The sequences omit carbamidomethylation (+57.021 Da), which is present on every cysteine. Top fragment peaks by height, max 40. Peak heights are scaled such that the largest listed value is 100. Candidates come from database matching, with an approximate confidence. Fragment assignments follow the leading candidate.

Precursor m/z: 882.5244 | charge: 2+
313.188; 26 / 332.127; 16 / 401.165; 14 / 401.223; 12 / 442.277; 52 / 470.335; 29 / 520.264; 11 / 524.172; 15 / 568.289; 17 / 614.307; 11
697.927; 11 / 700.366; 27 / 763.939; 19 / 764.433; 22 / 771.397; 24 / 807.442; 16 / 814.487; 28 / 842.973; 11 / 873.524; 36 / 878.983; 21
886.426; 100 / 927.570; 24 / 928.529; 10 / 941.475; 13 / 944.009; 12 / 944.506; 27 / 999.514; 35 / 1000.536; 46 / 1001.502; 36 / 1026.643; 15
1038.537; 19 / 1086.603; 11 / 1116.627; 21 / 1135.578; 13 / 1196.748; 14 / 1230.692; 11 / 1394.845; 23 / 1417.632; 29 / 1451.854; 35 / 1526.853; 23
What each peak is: 470.34 -> y4; 814.49 -> y7; 927.57 -> y8; 1026.64 -> y9; 1196.75 -> y11; 1394.85 -> y13; 697.93 -> y13 2+; 313.19 -> b3; 873.52 -> p-H2O 2+
Rank 1: QALGPTGLVLGWTPLLK
Chance of being right: 0.90
Could also be: none
Modified residues: none
Monoisotopic mass: 1763.0345 Da
Error: -0.2 ppm
Matched intensity: 22%
Cleavages seen: 7 of 16
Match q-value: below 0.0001
Protein: SnoaL-like domain-containing protein (MXAN_7348, Q1CVW7)
Protein positions: 121-137
Species: Myxococcus xanthus
Probable second peptide in the scan: SVIGDEPFGVLLGDDMIDAEEPGIR (3+), giving 442.28 -> y4; 700.37 -> y6; 771.40 -> y7; 886.43 -> y8; 999.51 -> y9; 1001.50 -> b10; 1417.63 -> y13

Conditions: The sample derives from Myxococcus xanthus DK 1622. Experimental condition: strain: DK1622 background; material: cells. Protease: trypsin. For these measurements the instrument was Orbitrap Exploris 480 and fragmentation was done by HCD.